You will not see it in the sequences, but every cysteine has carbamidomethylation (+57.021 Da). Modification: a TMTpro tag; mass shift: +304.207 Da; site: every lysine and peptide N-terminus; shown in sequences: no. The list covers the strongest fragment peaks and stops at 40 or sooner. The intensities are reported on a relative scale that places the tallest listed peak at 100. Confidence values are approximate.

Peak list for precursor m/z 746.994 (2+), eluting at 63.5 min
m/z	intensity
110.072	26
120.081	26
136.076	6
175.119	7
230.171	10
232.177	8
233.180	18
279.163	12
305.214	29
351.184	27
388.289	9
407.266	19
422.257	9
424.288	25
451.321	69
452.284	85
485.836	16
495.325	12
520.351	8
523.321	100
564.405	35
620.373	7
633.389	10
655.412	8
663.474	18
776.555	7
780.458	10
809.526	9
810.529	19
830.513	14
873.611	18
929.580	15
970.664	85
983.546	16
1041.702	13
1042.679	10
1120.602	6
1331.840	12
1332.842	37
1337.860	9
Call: FAPPLVIK - 99%
Modified residues: only the fixed ones; Formula: C61[13C]14H123N11[15N]4O15; Calculated monoisotopic mass: 1491.9674 Da; Share of listed intensity explained: 69%; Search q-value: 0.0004; Protein: Ornithine aminotransferase, mitochondrial (OAT, P04181); Location: 414-421; Measured neutral mass: 1491.973 Da
Assigned peaks:
mz,ion
523.32,b2
970.66,y6
452.28,b1
451.32,y1
564.41,y2
305.21,cleaved tag
120.08,immonium F
424.29,a1
407.27,internal PPLV
663.47,y3
873.61,y5
485.84,y6^2+
929.58,b6
830.51,b5
1041.70,y7
495.33,a2
520.35,internal PPLVI
776.56,y4
620.37,b3

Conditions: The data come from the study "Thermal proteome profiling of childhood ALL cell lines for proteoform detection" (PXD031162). The biological source of the sample is Homo sapiens. Recorded for this sample: material: cells; health: childhood B cell precursor acute lymphoblastic leukemia; extract: soluble protein after heat treatment; fraction: 55. Cleaved with trypsin. Data were collected with HCD fragmentation on Q Exactive HF.